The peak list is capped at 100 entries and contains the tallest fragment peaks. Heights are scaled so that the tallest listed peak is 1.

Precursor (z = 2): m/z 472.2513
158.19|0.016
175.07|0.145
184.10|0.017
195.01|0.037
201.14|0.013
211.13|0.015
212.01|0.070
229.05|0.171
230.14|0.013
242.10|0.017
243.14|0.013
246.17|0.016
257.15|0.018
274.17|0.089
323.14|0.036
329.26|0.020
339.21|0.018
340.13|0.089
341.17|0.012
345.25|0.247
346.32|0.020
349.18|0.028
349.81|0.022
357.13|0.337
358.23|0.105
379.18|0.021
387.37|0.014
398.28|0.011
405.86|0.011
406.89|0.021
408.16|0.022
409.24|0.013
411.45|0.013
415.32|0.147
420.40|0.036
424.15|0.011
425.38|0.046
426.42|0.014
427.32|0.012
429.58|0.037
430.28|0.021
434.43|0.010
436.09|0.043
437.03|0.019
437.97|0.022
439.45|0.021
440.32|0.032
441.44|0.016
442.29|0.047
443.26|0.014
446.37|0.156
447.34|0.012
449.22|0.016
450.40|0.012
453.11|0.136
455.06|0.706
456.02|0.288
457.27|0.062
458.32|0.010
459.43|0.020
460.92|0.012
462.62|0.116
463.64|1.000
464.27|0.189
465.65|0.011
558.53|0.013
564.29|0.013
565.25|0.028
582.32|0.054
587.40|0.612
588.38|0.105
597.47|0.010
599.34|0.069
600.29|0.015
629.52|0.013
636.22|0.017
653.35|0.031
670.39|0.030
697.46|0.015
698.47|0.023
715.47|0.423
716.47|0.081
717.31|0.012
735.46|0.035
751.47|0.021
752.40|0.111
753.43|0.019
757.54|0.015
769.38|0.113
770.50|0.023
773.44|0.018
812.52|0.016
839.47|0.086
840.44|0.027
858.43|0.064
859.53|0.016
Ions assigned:
463.64 parent-H2O^2
587.40 y5
715.47 y6
357.13 b3
345.25 y3
229.05 b2
415.32 y7^2
175.07 y1
453.11 b4-NH3
769.38 b7
752.40 b7-NH3
588.38 y5+i
274.17 y2
340.13 b3-NH3
716.47 y6+i
212.01 b2-NH3
599.34 b5
582.32 b5-NH3
653.35 b6-NH3
670.39 b6
770.50 b7+i
698.47 y6-NH3
751.47 b7-H2O
753.43 b7-NH3+i
600.29 b5+i
Hits:
1. NNQIEAVR 99%
Mods: none; Elemental formula: C38H66N14O14; Calculated mass: 942.4883 Da; Precursor error: -0.3 ppm; Backbone bonds with an ion: 6 of 7; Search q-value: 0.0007; Observed mass: 942.488 Da; Order taken from the database: I4-E5

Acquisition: Sample conditions: run type: fraction series; organism: Methanosaeta and Candidatus Velamenicoccus archaeovorus (enrichment culture); material: cells; medium: methanogenic medium with limonene as carbon source; fraction: gel slice 10. The enzyme used for digestion was trypsin. The mass spectrometer used was LTQ Orbitrap Velos, with CID as the fragmentation method. Expect fragment mass errors of up to 0.5 m/z.